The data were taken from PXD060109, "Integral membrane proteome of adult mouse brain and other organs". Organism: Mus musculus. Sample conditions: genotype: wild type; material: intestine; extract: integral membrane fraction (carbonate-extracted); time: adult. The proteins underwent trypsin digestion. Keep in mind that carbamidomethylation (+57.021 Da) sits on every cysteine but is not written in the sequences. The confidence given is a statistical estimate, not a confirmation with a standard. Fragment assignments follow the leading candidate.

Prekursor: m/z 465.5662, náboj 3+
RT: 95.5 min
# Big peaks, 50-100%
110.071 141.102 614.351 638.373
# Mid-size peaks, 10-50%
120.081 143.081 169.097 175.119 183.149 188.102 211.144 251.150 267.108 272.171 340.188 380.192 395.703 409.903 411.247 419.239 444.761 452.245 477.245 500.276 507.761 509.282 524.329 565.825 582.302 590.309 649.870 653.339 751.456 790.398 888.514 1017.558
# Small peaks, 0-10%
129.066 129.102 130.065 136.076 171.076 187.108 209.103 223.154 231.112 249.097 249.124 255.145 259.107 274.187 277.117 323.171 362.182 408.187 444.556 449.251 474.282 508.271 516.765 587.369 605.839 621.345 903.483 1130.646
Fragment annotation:
110.071: imm(H)
120.081: imm(F)
136.076: imm(Y)
175.119: y(1)
188.102: a(2)
255.145: y(2)-17
272.171: y(2)
362.182: internal EIH-18
380.192: internal EIH
395.703: y(6)^2
419.239: y(3)
452.245: y(7)^2
507.761: y(8)-18^2
516.765: y(8)^2
582.302: y(4)
653.339: y(5)
790.398: y(6)
903.483: y(7)
Possible peptides:
1. NTFEIHAYFPR | 99%
Modifications: none; Calculated mass: 1393.6779 Da; Intensity explained: 30%; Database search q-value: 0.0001; Organism: Mus musculus; Observed mass: 1393.677 Da; Order not shown by the fragments: N1-F3